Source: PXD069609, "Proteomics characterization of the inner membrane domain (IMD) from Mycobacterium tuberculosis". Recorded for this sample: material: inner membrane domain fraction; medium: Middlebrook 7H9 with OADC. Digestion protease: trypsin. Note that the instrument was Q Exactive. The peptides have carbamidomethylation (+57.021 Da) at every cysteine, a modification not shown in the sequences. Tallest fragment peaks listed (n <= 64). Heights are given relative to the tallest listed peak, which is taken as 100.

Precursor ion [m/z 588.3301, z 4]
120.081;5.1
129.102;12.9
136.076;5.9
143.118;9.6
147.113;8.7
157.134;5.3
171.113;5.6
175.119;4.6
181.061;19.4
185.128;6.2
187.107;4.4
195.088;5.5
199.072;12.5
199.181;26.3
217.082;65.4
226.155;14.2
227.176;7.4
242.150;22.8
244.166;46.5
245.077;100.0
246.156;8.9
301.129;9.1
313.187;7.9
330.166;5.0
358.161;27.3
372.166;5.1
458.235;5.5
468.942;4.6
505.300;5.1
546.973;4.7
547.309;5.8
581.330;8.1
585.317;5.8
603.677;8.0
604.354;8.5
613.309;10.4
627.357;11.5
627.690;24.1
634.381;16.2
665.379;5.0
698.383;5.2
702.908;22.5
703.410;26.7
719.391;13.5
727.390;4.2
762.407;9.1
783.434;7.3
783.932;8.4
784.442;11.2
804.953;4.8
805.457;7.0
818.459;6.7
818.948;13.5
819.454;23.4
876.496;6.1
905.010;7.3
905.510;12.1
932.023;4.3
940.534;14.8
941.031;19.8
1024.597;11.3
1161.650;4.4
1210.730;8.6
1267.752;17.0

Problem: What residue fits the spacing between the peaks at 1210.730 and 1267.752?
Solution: It works out to 57.022, which fits glycine (G) (residue mass 57.021).

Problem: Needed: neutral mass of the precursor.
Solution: Result 2349.291 Da; calc: (m/z − 1.00728) × 4.

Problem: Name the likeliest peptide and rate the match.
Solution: DELIAGLAYHGPLNYRPLLPK
Chance of being right: 0.99

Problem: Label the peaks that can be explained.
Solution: y1-H2O 129.10 | Y immonium 136.08 | GL-CO internal 143.12 | y1 147.11 | IA-CO internal 157.13 | GL internal 171.11 | IA internal 185.13 | HG internal 195.09 | LI-CO internal 199.18 | a2 217.08 | y2-H2O 226.16 | LI internal 227.18 | IAG internal 242.15 | y2 244.17 | b2 245.08 | YH internal 301.13 | AGLA internal 313.19 | a3 330.17 | b3 358.16 | AYH internal 372.17 | y12^3+ 468.94 | y14^3+ 546.97 | y14^3+ iso1 547.31 | y16^3+ 603.68 | y17^3+ 627.36 | y17^3+ iso1 627.69 | y11^2+ 634.38 | y12^2+ 702.91 | y12^2+ iso1 703.41 | y13^2+ 784.44 | y15^2+ 876.50 | y16^2+ 905.01 | y16^2+ iso1 905.51 | y17-NH3^2+ 932.02 | y17^2+ 940.53 | y17^2+ iso1 941.03 | y10 1210.73 | y11 1267.75

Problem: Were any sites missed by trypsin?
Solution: Count: 0.

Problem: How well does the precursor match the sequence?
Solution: m/z (calc) = 588.3284; error = +2.9 ppm.